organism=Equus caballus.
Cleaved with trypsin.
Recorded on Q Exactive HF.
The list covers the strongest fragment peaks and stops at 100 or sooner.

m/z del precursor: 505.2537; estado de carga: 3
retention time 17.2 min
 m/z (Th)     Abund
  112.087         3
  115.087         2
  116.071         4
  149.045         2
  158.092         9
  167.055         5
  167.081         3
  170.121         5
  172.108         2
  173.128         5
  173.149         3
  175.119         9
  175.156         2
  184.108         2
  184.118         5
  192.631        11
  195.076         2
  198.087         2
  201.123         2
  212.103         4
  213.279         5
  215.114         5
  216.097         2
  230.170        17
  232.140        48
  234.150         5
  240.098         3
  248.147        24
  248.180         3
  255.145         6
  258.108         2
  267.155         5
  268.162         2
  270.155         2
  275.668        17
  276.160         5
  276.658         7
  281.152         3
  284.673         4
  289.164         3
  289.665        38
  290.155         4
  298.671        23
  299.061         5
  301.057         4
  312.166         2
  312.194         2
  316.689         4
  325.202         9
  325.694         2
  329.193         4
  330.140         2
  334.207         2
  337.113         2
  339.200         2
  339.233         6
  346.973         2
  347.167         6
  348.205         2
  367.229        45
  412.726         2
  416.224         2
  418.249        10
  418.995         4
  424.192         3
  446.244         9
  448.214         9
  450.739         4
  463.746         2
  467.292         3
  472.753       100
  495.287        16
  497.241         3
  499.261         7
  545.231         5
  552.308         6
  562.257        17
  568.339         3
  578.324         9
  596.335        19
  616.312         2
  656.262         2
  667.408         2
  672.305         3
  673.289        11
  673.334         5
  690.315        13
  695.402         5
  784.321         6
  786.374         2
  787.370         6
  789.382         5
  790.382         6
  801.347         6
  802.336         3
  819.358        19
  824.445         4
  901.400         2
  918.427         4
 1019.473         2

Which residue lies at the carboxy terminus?
It is arginine (R).

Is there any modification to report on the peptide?
Yes, the peptide has a TMT 6/10/11-plex tag on the N-terminus.

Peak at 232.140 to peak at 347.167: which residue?
For a gap of 115.027, the match is aspartate (D), with residue mass 115.027.

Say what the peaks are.
mz,ion
175.119,y1 +R
232.140,y2 +G
347.167,y3 +D
448.214,y4 +T
562.257,y5 +N
690.315,y6 +Q
819.358,y7 +E
918.427,y8 +V
1019.473,y9 +T
367.229,b1 +[TMT6plex]-H
184.118,b1++
495.287,b2 +Q
248.147,b2++
596.335,b3 +T
298.671,b3++
695.402,b4 +V
348.205,b4++
824.445,b5 +E
412.726,b5++
158.092,y1-NH3
215.114,y2-NH3
330.140,y3-NH3
216.097,y4-NH3++
545.231,y5-NH3
672.305,y6-H2O
673.289,y6-NH3
801.347,y7-H2O
802.336,y7-NH3
901.400,y8-NH3
578.324,b3-H2O
289.665,b3-H2O++
290.155,b3-NH3++
339.200,b4-H2O++
339.233,a1
467.292,a2
568.339,a3
667.408,a4
173.128,int(TV-CO)
201.123,int(TV)
240.098,int(EQ-H2O)
258.108,int(EQ)
112.087,imm. R-NH3
230.170,cleaved tag

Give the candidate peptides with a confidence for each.
* [TMT6plex]-HQTVEQNTDGR, very high

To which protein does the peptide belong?
Serotransferrin (TF, P27425), residues 562 to 572.

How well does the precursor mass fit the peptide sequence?
From the calculated m/z, 505.2567, an error of -6.0 ppm follows.